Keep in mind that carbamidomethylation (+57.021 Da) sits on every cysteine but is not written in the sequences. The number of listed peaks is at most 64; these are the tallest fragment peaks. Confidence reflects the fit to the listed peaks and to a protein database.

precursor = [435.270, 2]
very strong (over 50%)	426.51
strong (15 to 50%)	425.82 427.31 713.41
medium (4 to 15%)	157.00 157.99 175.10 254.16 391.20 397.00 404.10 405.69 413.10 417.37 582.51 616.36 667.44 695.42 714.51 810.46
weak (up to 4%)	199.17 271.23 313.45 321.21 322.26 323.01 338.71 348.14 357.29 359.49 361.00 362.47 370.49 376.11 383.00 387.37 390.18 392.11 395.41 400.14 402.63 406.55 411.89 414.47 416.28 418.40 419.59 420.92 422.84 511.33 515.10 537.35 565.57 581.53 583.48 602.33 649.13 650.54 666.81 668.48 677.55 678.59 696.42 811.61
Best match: RPIK[Oxidation]PSR
Probability correct: 0.60
Close rivals: RSPAGLLR (0.20); anything else (0.20)
The evidence is split between these peptides.
Observed mass: 868.525 Da
Assignments (best match): y(1) at 175.10 | b(2) at 254.16 | prec-H2O++ at 426.51 | b(4) at 511.33 | y(5) at 616.36 | a(6) at 667.44 | b(6) at 695.42 | y(6) at 713.41 | y(6) iso1 at 714.51

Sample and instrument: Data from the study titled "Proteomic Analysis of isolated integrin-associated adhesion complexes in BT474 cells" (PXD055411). Material from Homo sapiens was analysed. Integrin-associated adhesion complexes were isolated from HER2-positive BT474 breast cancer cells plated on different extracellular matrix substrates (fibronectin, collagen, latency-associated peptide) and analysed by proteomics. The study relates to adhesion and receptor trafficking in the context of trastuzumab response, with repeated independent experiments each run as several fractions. Sample conditions: strain: BT474; material: isolated integrin-associated adhesion complexes. Instrument | LTQ FT. Fragment m/z values are accurate only to about 0.5.